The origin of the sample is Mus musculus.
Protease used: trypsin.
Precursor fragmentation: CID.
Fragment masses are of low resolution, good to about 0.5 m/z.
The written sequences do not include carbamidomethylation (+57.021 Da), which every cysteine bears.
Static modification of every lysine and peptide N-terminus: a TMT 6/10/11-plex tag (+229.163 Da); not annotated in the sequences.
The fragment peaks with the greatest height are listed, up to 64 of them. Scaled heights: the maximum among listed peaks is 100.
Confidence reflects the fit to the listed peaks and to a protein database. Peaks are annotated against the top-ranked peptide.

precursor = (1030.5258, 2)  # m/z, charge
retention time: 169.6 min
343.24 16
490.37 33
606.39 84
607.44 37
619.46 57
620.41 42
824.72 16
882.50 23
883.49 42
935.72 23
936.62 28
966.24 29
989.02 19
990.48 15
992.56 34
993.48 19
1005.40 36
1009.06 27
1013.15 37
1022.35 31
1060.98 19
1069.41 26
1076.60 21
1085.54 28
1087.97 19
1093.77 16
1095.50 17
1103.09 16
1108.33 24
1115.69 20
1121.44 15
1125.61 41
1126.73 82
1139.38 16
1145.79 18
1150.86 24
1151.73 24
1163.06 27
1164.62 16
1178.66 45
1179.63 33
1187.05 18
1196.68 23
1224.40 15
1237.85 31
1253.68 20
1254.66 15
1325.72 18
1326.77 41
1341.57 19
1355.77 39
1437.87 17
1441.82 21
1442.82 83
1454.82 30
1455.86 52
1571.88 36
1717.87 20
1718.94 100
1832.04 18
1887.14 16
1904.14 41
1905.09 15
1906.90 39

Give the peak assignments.
- 606.39: y5
- 619.46: b3
- 1178.66: b8
- 1125.61: y9
- 607.44: y5 isotope
- 992.56: b7
- 1179.63: b8 isotope
- 490.37: b2
- 1454.82: b10
- 882.50: y7
- 935.72: b6
- 1441.82: y12
- 1717.87: y14
- 1253.68: y10
- 993.48: b7 isotope
- 1325.72: b9
- 343.24: b1
- 1254.66: y10 isotope

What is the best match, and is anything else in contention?
LFESTQGWFEGLFNR
Certainty: 99%